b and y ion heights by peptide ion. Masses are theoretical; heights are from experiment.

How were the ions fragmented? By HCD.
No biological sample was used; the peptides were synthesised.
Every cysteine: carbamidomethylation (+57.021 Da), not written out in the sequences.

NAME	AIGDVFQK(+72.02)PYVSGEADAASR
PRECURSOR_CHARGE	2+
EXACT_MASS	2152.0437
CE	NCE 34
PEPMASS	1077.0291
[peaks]
175.119 ... 8 y1;
185.128 ... 5 b2;
242.150 ... 3 b3;
262.151 ... 1 y2;
333.188 ... 2 y3;
357.177 ... 9 b4;
404.225 ... 20 y4;
456.245 ... 5 b5;
519.252 ... 2 y5;
590.289 ... 7 y6;
603.314 ... 2 b6;
731.372 ... 2 b7;
776.353 ... 3 y8;
863.385 ... 18 y9;
962.454 ... 5 y10;
1125.517 ... 4 y11;
1222.570 ... 100 y12;
1422.686 ... 18 y13;
1550.745 ... 5 y14;
1697.813 ... 7 y15
$$$$

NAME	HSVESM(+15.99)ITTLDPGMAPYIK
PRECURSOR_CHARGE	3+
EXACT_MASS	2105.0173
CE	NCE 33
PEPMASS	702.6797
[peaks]
147.113 ... 28 y1;
225.098 ... 15 b2;
260.197 ... 21 y2;
324.167 ... 8 b3;
344.142 ... 12 b6++;
438.736 ... 30 y8++;
451.208 ... 18 b8++;
453.209 ... 13 b4;
520.313 ... 65 y4;
540.241 ... 7 b5;
591.350 ... 19 y5;
687.277 ... 56 b6;
722.391 ... 7 y6;
779.412 ... 18 y7;
800.361 ... 29 b7;
876.465 ... 100 y8;
901.408 ... 7 b8;
991.492 ... 20 y9;
1230.567 ... 9 b11
$$$$

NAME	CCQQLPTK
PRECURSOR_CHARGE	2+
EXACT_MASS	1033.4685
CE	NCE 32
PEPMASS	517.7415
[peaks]
147.113 ... 27 y1;
248.160 ... 17 y2;
321.069 ... 20 b2;
345.213 ... 100 y3;
437.726 ... 7 y7++;
449.127 ... 12 b3;
458.297 ... 22 y4;
577.186 ... 21 b4;
586.356 ... 13 y5;
690.270 ... 11 b5;
714.414 ... 28 y6;
874.445 ... 14 y7
$$$$

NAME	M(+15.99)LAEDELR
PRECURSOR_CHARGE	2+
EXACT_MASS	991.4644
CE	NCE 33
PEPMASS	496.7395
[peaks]
175.119 ... 55 y1;
261.127 ... 11 b2;
288.203 ... 30 y2;
332.164 ... 9 b3;
417.246 ... 17 y3;
532.273 ... 15 y4;
661.315 ... 27 y5;
732.352 ... 100 y6;
845.436 ... 14 y7
$$$$

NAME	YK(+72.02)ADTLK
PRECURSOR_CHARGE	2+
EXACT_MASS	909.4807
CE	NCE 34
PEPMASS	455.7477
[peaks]
147.113 ... 49 y1;
260.197 ... 19 y2;
361.245 ... 29 y3;
364.187 ... 31 b2;
374.216 ... 7 y6++;
435.224 ... 9 b3;
476.271 ... 18 y4;
547.309 ... 100 y5;
550.251 ... 6 b4;
651.298 ... 3 b5;
747.425 ... 67 y6
$$$$

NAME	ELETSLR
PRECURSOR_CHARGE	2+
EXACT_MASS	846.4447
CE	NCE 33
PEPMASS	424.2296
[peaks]
175.119 ... 44 y1;
238.645 ... 2 y4++;
243.134 ... 9 b2;
288.203 ... 19 y2;
375.235 ... 58 y3;
476.283 ... 100 y4;
605.325 ... 100 y5;
718.409 ... 7 y6
$$$$

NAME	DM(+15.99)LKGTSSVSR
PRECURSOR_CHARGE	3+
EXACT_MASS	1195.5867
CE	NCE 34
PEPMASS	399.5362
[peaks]
175.119 ... 25 y1;
181.113 ... 5 y3++;
224.629 ... 4 y4++;
262.151 ... 100 y2;
263.070 ... 29 b2;
268.145 ... 8 y5++;
361.219 ... 68 y3;
376.154 ... 6 b3;
411.227 ... 14 y8++;
448.251 ... 68 y4;
467.769 ... 4 y9++;
535.283 ... 27 y5;
541.287 ... 2 y10++;
561.270 ... 3 b5;
636.331 ... 3 y6;
662.318 ... 3 b6;
693.353 ... 19 y7;
821.448 ... 1 y8
$$$$

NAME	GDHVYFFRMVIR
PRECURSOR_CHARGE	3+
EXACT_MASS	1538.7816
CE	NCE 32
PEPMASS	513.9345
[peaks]
173.056 ... 2 b2;
175.119 ... 14 y1;
288.203 ... 2 y2;
310.115 ... 31 b3;
337.710 ... 1 y5++;
387.271 ... 3 y3;
409.183 ... 6 b4;
411.244 ... 4 y6++;
484.779 ... 13 y7++;
511.746 ... 2 b8++;
518.312 ... 8 y4;
566.310 ... 100 y8++;
572.246 ... 2 b5;
577.266 ... 2 b9++;
615.844 ... 90 y9++;
626.800 ... 2 b10++;
684.374 ... 14 y10++;
719.315 ... 1 b6
$$$$

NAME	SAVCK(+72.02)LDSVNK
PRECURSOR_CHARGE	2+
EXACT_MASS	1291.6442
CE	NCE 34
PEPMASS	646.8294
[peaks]
147.113 ... 36 y1;
159.076 ... 76 b2;
258.145 ... 40 b3;
261.156 ... 68 y2;
360.224 ... 16 y3;
418.175 ... 41 b4;
438.245 ... 3 y7++;
447.256 ... 58 y4;
562.283 ... 71 y5;
618.292 ... 3 b5;
675.367 ... 100 y6;
875.483 ... 99 y7
$$$$

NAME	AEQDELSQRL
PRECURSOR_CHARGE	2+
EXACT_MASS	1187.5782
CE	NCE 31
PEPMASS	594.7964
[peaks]
132.102 ... 1 y1;
201.087 ... 38 b2;
288.203 ... 14 y2;
308.692 ... 2 y5++;
329.146 ... 9 b3;
416.262 ... 19 y3;
444.173 ... 9 b4;
494.757 ... 7 y8++;
503.294 ... 100 y4;
573.215 ... 5 b5;
616.378 ... 64 y5;
686.299 ... 2 b6;
745.420 ... 53 y6;
860.447 ... 94 y7;
988.506 ... 59 y8;
1117.548 ... 2 y9
$$$$

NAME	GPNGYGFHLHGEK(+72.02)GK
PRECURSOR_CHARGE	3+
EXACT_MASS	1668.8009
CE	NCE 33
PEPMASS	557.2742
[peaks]
147.113 ... 83 y1;
155.081 ... 45 b2;
204.134 ... 27 y2;
269.124 ... 13 b3;
326.146 ... 11 b4;
364.190 ... 24 y6++;
404.250 ... 35 y3;
415.683 ... 3 b8++;
420.732 ... 9 y7++;
472.225 ... 3 b9++;
489.262 ... 35 y8++;
533.293 ... 9 y4;
562.796 ... 14 y9++;
590.314 ... 74 y5;
591.307 ... 91 y10++;
672.838 ... 36 y11++;
701.349 ... 88 y12++;
727.373 ... 100 y6;
758.371 ... 99 y13++;
830.358 ... 5 b8;
840.457 ... 47 y7;
977.516 ... 30 y8;
1124.585 ... 3 y9;
1181.606 ... 16 y10
$$$$